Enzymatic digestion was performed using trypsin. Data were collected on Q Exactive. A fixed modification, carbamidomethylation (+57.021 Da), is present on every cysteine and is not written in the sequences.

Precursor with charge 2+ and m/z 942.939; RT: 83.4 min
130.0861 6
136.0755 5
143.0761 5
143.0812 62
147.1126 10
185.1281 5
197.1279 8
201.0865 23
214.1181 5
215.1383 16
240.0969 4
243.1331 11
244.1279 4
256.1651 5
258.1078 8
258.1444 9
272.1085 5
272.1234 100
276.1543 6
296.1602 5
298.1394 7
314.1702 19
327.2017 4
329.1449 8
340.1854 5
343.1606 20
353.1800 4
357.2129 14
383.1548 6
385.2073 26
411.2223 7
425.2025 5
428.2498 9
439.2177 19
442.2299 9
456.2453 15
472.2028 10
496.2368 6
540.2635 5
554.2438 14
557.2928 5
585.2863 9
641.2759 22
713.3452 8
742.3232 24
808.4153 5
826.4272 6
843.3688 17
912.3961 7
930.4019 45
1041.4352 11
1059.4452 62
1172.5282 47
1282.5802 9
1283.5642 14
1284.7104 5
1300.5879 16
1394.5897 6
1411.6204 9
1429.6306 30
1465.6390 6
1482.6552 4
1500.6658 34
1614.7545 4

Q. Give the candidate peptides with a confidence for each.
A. AAEIAEQLESTTSDYEK (confident)

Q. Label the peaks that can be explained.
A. 130.0861 -> y1-NH3 | 136.0755 -> imm. Y | 143.0812 -> b2 | 147.1126 -> y1 | 185.1281 -> IA internal | 201.0865 -> AE internal | 215.1383 -> EI-CO internal | 240.0969 -> EQ-H2O internal | 243.1331 -> EI internal | 244.1279 -> a3 | 258.1078 -> EQ internal | 258.1444 -> y2-H2O | 272.1234 -> b3 | 276.1543 -> y2 | 296.1602 -> AEI-H2O internal | 314.1702 -> AEI internal | 329.1449 -> AEQ internal | 357.2129 -> a4 | 385.2073 -> b4 | 428.2498 -> a5 | 439.2177 -> y3 | 442.2299 -> IAEQ internal | 456.2453 -> b5 | 554.2438 -> y4 | 557.2928 -> a6 | 585.2863 -> b6 | 641.2759 -> y5 | 713.3452 -> b7 | 742.3232 -> y6 | 808.4153 -> b8-H2O | 826.4272 -> b8 | 843.3688 -> y7 | 912.3961 -> y8-H2O | 930.4019 -> y8 | 1041.4352 -> y9-H2O | 1059.4452 -> y9 | 1172.5282 -> y10 | 1282.5802 -> y11-H2O | 1283.5642 -> y11-NH3 | 1300.5879 -> y11 | 1411.6204 -> y12-H2O | 1429.6306 -> y12 | 1482.6552 -> y13-H2O | 1500.6658 -> y13

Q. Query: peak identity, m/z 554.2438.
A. The annotation at m/z 554.2438 is y4, which stands for the last 4 residues (DYEK), charge 1+.

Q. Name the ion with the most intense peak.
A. That peak, m/z 272.1234, is b3: the first 3 residues (AAE), charge 1+.

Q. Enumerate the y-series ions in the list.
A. y1, y2, y3, y4, y5, y6, y7, y8, y9, y10, y11, y12 and y13.

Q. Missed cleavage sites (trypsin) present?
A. None present.